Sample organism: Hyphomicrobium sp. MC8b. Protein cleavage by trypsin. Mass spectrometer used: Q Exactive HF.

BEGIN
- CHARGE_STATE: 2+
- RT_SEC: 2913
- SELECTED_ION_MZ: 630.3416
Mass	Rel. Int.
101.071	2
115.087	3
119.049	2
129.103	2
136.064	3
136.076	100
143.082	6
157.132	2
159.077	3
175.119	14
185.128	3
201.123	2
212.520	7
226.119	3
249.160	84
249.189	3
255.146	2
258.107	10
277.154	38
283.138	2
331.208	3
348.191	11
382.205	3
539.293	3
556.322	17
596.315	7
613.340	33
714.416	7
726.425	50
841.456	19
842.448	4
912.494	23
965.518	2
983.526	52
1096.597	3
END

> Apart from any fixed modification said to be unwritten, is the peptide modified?
Modifications to report: none.

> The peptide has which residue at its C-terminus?
It is arginine (R).

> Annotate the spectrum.
136.076  immonium Y
249.160  a2
983.526  y10
726.425  y7
277.154  b2
613.340  y6
912.494  y9
841.456  y8
556.322  y5
175.119  y1
348.191  b3
258.107  int(AAD)
596.315  y6-NH3
143.082  int(AA)
115.087  int(AA-CO)
331.208  y3
539.293  y5-NH3
185.128  int(LA)
382.205  int(PQGV)
226.119  int(PQ)
157.132  int(LA-CO)
965.518  y10-H2O
283.138  int(GPQ)
101.071  immonium Q

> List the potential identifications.
YLAADLGPQGVR
ID confidence: 0.99